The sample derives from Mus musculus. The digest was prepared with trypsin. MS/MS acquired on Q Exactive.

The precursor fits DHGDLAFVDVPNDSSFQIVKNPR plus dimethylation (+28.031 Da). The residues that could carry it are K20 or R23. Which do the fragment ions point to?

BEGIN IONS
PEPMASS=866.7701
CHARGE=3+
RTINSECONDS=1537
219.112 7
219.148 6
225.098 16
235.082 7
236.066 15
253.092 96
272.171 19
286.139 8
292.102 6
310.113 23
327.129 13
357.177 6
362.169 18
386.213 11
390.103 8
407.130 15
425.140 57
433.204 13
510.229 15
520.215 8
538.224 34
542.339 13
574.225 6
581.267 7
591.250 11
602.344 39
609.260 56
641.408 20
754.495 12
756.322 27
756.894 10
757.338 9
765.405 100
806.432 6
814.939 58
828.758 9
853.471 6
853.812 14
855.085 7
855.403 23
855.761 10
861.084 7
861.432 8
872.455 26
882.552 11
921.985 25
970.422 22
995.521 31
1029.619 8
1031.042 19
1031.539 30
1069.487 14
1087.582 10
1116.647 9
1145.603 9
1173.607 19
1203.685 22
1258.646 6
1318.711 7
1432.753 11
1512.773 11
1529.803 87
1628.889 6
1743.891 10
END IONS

K20 accounts for y2 at 272.171 and y3 at 386.213, which R23 cannot do. Modification site K20, peptide DHGDLAFVDVPNDSSFQIVK[Dimethyl]NPR.

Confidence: very likely, 90%
Matched peaks: 272.171 = y2, 386.213 = y3, 542.339 = y4, 641.408 = y5, 754.495 = y6, 882.552 = y7, 1029.619 = y8, 1116.647 = y9, 1203.685 = y10, 602.344 = y10^2+, 1318.711 = y11, 1432.753 = y12, 1529.803 = y13, 765.405 = y13^2+, 814.939 = y14^2+, 1743.891 = y15, 872.455 = y15^2+, 921.985 = y16^2+, 995.521 = y17^2+, 1031.042 = y18^2+, 1087.582 = y19^2+, 1173.607 = y21^2+, 253.092 = b2, 310.113 = b3, 425.140 = b4, 538.224 = b5, 609.260 = b6, 756.322 = b7, 855.403 = b8, 970.422 = b9, 1069.487 = b10, 1512.773 = y13-NH3, 756.894 = y13-NH3^2+, 806.432 = y14-NH3^2+, 235.082 = b2-H2O, 292.102 = b3-H2O, 407.130 = b4-H2O, 520.215 = b5-H2O, 591.250 = b6-H2O, 225.098 = a2, 510.229 = a5, 581.267 = a6, 861.084 = precursor-NH3^3+, 219.112 = internal AF, 286.139 = internal GDL, 327.129 = internal PND, 357.177 = internal GDLA, 362.169 = internal FVD, 433.204 = internal AFVD, 1031.539 = y18^2+ isotope